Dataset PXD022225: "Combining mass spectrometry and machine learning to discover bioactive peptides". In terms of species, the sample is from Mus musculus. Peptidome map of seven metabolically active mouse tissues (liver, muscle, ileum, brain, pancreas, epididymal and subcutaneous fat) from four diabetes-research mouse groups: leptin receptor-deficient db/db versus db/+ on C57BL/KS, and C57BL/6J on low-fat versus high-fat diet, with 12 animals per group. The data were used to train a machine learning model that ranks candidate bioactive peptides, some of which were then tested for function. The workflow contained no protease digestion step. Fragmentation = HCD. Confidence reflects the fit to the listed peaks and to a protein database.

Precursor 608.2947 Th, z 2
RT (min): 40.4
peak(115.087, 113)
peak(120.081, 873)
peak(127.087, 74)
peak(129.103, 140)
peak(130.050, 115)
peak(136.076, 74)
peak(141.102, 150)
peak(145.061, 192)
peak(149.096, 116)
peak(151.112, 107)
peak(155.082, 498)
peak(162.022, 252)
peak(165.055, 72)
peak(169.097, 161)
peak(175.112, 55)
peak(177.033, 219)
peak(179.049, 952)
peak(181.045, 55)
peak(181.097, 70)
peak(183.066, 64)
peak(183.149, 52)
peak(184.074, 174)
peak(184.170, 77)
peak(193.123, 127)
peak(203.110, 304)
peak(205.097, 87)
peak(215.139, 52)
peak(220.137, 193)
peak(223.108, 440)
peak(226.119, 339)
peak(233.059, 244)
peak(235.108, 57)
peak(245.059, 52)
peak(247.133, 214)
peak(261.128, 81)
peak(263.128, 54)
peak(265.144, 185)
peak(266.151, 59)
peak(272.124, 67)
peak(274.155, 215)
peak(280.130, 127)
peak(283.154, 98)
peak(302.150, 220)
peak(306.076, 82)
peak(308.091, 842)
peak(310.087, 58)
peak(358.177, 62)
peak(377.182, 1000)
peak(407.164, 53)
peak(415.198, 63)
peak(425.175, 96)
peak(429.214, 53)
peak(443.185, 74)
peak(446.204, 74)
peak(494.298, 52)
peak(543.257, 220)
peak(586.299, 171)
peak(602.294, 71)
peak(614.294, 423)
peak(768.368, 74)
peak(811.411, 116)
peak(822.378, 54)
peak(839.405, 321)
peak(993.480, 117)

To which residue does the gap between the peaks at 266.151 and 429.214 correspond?
The residue matching the gap of 163.063 is tyrosine (Y), residue mass 163.063.

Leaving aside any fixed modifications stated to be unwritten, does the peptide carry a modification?
None.

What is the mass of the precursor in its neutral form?
First m/z − 1.00728, then × 2: 1214.575 Da.

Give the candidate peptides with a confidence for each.
APPYGQPQPGFG
Reliability: 99%
Also possible: none

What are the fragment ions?
120.081  imm(F)
136.076  imm(Y)
141.102  a(2)+
169.097  b(2)+
205.097  y(2)-H2O+
223.108  y(2)+
266.151  b(3)+
280.130  y(3)+
302.150  PGF internal
358.177  PPY internal
377.182  y(4)+
415.198  PPYG internal
429.214  b(4)+
446.204  PYGQ internal
543.257  PPYGQ internal
586.299  a(6)+
602.294  y(6)+
614.294  b(6)+
811.411  a(8)+
822.378  b(8)-NH3+
839.405  b(8)+
993.480  b(10)+